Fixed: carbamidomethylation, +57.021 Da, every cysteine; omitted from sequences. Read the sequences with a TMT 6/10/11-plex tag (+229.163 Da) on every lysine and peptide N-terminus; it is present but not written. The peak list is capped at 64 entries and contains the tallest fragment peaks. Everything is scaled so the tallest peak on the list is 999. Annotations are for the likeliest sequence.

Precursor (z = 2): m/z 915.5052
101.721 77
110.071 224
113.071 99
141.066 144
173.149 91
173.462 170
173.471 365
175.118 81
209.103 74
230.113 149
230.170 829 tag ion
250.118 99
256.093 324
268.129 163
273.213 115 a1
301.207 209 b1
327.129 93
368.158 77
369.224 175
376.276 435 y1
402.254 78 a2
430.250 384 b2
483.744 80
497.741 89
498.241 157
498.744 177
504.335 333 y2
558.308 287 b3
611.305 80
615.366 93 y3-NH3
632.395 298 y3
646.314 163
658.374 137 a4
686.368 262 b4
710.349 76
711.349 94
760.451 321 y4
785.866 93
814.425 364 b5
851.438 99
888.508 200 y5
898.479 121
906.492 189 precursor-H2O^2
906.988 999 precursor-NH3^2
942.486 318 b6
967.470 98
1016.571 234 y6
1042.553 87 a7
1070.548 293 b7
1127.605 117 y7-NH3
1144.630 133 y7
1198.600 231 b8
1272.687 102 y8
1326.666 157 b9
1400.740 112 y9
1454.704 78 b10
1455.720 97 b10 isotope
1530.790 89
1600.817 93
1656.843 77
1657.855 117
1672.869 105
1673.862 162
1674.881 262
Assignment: AEQQQQQQQQK
Match probability: 90%
Alternative assignments: none found
Mods: only the fixed ones | Elemental formula: C70[13C]8H130N22[15N]2O26 | Calculated mass: 1828.9797 Da | Precursor error: +8.8 ppm | Explained intensity: 62% | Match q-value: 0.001 | Protein match: Heat shock protein 70-like protein (CTHT_0015230, G0S1X9) | Residues: 1015-1025 | Species: Chaetomium thermophilum | Measured neutral mass: 1828.996 Da | Order not fixed by the main ion series: none

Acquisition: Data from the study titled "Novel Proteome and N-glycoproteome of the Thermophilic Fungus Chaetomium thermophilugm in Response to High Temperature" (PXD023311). Species of origin: Thermochaetoides thermophila. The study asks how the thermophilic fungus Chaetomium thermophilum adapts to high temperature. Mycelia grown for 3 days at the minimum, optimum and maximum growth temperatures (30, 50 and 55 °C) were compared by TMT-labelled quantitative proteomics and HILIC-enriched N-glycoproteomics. The sample was digested using trypsin. The instrument was Q Exactive Plus, and the fragmentation method was HCD.